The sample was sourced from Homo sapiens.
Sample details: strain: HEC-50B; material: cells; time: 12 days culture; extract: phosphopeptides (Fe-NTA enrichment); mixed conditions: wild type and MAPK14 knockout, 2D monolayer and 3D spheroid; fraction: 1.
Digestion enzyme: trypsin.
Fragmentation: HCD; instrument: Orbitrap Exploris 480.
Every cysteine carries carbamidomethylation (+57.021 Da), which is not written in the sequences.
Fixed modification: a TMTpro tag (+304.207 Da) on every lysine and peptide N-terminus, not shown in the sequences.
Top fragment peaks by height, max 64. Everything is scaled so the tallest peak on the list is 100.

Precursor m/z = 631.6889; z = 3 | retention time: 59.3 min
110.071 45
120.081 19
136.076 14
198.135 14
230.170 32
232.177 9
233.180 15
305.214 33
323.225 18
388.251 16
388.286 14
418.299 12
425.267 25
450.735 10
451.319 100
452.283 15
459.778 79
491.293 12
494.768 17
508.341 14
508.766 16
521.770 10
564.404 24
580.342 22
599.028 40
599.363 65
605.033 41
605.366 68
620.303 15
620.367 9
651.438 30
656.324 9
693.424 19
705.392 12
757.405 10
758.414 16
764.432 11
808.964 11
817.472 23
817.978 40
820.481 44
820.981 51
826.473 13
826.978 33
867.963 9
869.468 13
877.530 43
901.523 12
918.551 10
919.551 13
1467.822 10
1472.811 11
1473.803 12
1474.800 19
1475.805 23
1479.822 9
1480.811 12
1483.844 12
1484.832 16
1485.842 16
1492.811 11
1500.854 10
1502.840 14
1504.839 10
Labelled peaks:
y1: 451.319
y2: 564.404
y3: 651.438
y5: 877.530
b1: 452.283
b2: 580.342
b3: 693.424
b4^2+: 425.267
b5^2+: 508.766
b5-H3PO4: 918.551
b5-H3PO4^2+: 459.778
b8-H2O^2+: 656.324
prec-H3PO4^3+: 599.028
imm(F): 120.081
tag ion: 305.214
prec-H3PO4^3+ iso1: 599.363
Sequence: FQLRS(ph)PESLK [firm, 99%]
Modifications: phosphorylation on S5 | Elemental formula: C70[13C]14H140N17[15N]4O25P | Error: +1.6 ppm | Share of listed intensity explained: 38% | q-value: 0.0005 | From protein: E3 ubiquitin-protein ligase UBR5 (UBR5, O95071) | Protein positions: 574-583 | Organism: Homo sapiens | Precursor neutral mass: 1892.045 Da | Residues the ladder does not order: P6-E7